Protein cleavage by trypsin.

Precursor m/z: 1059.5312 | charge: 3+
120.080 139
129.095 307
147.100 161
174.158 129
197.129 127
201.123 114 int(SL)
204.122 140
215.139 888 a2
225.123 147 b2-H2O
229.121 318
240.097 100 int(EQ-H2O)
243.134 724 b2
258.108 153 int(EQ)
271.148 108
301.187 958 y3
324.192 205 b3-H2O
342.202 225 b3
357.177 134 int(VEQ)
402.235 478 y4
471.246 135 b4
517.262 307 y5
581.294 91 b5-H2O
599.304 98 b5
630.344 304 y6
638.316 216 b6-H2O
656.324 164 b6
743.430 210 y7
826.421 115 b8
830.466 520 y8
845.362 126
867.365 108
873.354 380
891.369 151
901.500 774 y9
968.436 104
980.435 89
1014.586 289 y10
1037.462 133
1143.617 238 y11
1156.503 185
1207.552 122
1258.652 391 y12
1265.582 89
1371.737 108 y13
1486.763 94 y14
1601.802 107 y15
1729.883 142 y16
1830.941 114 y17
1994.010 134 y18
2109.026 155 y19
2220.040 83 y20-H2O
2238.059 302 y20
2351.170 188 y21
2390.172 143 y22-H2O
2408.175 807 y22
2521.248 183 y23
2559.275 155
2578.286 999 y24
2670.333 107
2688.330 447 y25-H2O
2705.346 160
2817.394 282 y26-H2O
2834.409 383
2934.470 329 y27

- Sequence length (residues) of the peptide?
  A total of 29 residues.

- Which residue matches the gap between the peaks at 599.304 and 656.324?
  The step is 57.020; glycine (G) has residue mass 57.021 and matches it.

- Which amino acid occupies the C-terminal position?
  K (lysine).

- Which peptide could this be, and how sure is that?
  EIVEQGLGIEDYTKDDIDEIASLIDTPGK
ID confidence: very strong

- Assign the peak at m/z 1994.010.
  Identity of m/z 1994.010: y18 - the last 18 residues (YTKDDIDEIASLIDTPGK), charge 1+.

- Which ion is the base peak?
  Ion: y24. m/z: 2578.286. Corresponds to the last 24 residues (GLGIEDYTKDDIDEIASLIDTPGK), charge 1+.